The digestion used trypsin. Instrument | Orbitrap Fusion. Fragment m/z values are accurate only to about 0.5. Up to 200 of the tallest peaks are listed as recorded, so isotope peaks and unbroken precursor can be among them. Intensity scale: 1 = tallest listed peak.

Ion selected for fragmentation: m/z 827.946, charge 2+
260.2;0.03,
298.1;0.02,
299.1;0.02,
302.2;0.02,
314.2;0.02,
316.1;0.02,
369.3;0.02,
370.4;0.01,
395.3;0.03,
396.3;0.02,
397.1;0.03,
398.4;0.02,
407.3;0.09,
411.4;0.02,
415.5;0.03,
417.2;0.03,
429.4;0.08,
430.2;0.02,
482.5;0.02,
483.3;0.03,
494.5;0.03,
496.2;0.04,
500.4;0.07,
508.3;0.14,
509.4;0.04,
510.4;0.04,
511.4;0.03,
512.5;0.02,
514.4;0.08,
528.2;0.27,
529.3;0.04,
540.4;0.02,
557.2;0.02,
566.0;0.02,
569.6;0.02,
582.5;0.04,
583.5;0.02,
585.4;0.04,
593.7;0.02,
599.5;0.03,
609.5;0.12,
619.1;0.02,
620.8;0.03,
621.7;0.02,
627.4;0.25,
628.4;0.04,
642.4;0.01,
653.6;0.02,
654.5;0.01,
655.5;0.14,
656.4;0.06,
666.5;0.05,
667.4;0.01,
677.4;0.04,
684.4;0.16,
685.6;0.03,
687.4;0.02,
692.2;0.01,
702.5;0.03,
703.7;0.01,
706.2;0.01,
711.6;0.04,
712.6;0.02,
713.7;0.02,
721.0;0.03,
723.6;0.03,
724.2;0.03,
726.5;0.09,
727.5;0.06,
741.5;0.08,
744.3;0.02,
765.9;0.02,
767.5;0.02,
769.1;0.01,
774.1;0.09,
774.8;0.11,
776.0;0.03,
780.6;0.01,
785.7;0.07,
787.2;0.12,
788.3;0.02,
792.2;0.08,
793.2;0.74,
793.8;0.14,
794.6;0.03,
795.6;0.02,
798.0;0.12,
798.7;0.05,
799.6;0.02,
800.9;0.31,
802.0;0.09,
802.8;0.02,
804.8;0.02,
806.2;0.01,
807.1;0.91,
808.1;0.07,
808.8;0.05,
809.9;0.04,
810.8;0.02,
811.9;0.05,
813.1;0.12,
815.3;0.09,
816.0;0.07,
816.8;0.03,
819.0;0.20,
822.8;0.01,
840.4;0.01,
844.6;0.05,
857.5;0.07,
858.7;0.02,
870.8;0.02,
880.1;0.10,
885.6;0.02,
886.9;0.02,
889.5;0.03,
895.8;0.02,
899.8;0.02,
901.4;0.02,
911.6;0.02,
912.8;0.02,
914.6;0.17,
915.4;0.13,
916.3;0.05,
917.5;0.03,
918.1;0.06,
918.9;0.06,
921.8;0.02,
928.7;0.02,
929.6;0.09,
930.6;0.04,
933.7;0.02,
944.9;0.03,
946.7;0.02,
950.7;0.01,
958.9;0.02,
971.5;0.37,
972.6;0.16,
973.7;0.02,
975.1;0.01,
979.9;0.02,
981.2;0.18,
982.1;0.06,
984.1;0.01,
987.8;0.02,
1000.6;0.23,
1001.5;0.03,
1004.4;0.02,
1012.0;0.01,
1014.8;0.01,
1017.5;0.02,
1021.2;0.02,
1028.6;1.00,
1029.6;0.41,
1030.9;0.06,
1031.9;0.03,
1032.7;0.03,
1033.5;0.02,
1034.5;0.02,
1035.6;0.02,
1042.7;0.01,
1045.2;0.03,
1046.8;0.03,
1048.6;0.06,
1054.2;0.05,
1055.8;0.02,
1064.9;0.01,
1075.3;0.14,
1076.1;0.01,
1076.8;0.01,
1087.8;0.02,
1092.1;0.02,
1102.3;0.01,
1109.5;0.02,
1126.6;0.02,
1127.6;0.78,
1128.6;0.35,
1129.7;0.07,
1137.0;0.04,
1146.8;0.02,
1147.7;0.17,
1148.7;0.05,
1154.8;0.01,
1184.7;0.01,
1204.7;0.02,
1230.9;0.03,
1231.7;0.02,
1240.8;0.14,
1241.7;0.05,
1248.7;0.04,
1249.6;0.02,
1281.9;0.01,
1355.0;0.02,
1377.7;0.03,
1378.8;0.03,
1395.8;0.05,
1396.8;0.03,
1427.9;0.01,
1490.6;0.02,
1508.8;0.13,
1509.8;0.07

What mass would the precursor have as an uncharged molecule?
1653.877 Da. Working: subtract the proton mass 1.00728 from the m/z, then multiply by 2.

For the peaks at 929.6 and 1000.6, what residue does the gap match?
For a gap of 71.0, the match is alanine (A), with residue mass 71.0.

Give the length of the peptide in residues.
16 residues in total.

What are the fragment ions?
260.2 = y2 | 407.3 = y3 | 500.4 = a5 | 508.3 = y4 | 509.4 = y4 M+1 | 510.4 = b5-H2O | 528.2 = b5 | 529.3 = b5 M+1 | 599.5 = a6 | 609.5 = b6-H2O | 627.4 = b6 | 628.4 = b6 M+1 | 655.5 = y5 | 666.5 = b7-H2O | 667.4 = b7-H2O M+1 | 684.4 = b7 | 726.5 = y6 | 727.5 = y6 M+1 | 741.5 = b8 | 819.0 = precursor-H2O^2 | 857.5 = y7 | 914.6 = y8 | 929.6 = b10 | 930.6 = b10 M+1 | 971.5 = y9 | 972.6 = y9 M+1 | 1000.6 = b11 | 1001.5 = b11 M+1 | 1028.6 = y10 | 1029.6 = y10 M+1 | 1127.6 = y11 | 1128.6 = y11 M+1 | 1147.7 = b12 | 1148.7 = b12 M+1 | 1240.8 = y12 | 1241.7 = y12 M+1 | 1248.7 = b13 | 1249.6 = b13 M+1 | 1377.7 = b14-H2O | 1395.8 = b14 | 1396.8 = b14 M+1 | 1508.8 = b15 | 1509.8 = b15 M+1

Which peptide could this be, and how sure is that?
VDSLIVGGGMAFTFLK
Confidence in the match: 99%

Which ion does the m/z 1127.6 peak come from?
The peak at m/z 1127.6 is the ion y11, which here means the last 11 residues (VGGGMAFTFLK), charge 1+.

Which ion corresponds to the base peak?
That's y10 at m/z 1028.6, in other words the last 10 residues (GGGMAFTFLK), charge 1+.

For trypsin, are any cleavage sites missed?
Missed cleavages: none.

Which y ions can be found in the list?
y2, y3, y4, y5, y6, y7, y8, y9, y10, y11 and y12.